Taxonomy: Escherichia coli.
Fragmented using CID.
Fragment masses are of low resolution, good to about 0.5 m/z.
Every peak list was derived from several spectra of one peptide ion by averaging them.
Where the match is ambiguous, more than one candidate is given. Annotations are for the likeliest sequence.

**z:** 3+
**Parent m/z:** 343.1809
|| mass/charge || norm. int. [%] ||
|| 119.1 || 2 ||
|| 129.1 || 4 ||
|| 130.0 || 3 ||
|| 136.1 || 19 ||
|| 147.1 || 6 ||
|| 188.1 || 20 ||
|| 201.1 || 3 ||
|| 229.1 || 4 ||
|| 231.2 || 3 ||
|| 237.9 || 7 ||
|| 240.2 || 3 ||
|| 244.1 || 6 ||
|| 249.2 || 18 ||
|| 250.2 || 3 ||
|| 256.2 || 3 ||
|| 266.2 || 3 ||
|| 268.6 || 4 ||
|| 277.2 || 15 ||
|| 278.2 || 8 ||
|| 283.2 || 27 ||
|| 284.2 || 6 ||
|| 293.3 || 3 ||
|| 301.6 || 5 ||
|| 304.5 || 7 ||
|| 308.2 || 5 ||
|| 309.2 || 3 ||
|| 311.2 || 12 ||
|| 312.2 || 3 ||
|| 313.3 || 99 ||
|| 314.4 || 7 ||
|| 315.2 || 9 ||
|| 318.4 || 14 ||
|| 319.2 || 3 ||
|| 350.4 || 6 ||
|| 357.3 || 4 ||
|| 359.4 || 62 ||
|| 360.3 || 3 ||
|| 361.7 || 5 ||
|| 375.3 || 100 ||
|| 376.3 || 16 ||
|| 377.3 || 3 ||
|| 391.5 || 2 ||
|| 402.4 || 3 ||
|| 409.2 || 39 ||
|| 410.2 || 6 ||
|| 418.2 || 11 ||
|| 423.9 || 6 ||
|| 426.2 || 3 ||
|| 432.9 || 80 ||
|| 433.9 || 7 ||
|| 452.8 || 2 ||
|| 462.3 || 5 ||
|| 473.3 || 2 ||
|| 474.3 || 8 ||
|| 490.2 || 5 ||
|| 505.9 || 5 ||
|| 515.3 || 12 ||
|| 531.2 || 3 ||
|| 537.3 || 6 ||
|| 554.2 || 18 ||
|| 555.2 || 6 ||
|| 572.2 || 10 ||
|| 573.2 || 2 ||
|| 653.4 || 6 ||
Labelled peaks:
- 147.1: y_1 +K
- 278.2: y_2 +M
- 375.3: y_3 +P
- 188.1: y_3++
- 474.3: y_4 +V
- 359.4: y_6++ +DK
- 432.9: y_7++ +F
- 311.2: b_2 +YF
- 426.2: b_3 +D
- 554.2: b_4 +K
- 653.4: b_5 +V
- 318.4: b_5-H2O++
- 283.2: a_2
- 136.1: Y immonium
- 376.3: y_3 iso1
- 555.2: b_4 iso1
Peptide candidates:
1. YFDKVPMK: very high
Modifications: none
Elemental formula: C49H74N10O12S
Calculated monoisotopic mass: 1026.5208 Da
Explained intensity: 52%
Cleavages seen: 7 of 7
From protein: 2,3,4,5-tetrahydropyridine-2,6-dicarboxylate N-succinyltransferase (dapD, P0A9D8)
Protein positions: 82-89
Protein's organism: Escherichia coli
Order not fixed by the main ion series: none